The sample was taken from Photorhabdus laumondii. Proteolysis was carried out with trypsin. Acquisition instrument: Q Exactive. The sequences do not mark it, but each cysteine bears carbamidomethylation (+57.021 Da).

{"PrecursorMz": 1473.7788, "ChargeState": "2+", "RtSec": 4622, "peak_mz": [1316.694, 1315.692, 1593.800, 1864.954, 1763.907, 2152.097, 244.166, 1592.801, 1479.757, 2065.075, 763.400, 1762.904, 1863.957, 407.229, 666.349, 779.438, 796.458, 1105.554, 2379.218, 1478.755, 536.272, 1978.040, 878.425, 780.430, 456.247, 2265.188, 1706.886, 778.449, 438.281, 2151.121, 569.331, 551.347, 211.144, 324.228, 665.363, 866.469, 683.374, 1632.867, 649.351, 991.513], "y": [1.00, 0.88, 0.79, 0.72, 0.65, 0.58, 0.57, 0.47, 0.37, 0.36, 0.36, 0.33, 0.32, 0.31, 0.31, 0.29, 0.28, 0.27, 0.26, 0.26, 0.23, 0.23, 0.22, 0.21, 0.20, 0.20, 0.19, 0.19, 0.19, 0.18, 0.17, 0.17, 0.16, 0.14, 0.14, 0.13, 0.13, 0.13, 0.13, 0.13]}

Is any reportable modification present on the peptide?
No modifications to list.

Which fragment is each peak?
244.166 [y2 +PK]; 407.229 [y3 +Y]; 536.272 [y4 +E]; 649.351 [y5 +I]; 763.400 [y6 +N]; 878.425 [y7 +D]; 991.513 [y8 +L]; 1105.554 [y9 +N]; 1315.692 [y11 +PI]; 1478.755 [y12 +Y]; 1592.801 [y13 +N]; 1762.904 [y15 +GI]; 1863.957 [y16 +T]; 456.247 [b5]; 569.331 [b6 +L]; 683.374 [b7 +N]; 796.458 [b8 +L]; 665.363 [b7-H2O]; 666.349 [b7-NH3]; 778.449 [b8-H2O]; 779.438 [b8-NH3]; 866.469 [b9-NH3]; 211.144 [internal PI]; 324.228 [internal PIL]; 780.430 [b8-NH3 isotope]; 1316.694 [y11 isotope]; 1479.757 [y12 isotope]; 1593.800 [y13 isotope]; 1763.907 [y15 isotope]

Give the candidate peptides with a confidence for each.
SGTPILNLSSLTGINYPINLDNIEYPK [confident]

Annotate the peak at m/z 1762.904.
m/z: 1762.904 | Ion: y15 | Description: the last 15 residues (GINYPINLDNIEYPK), charge 1+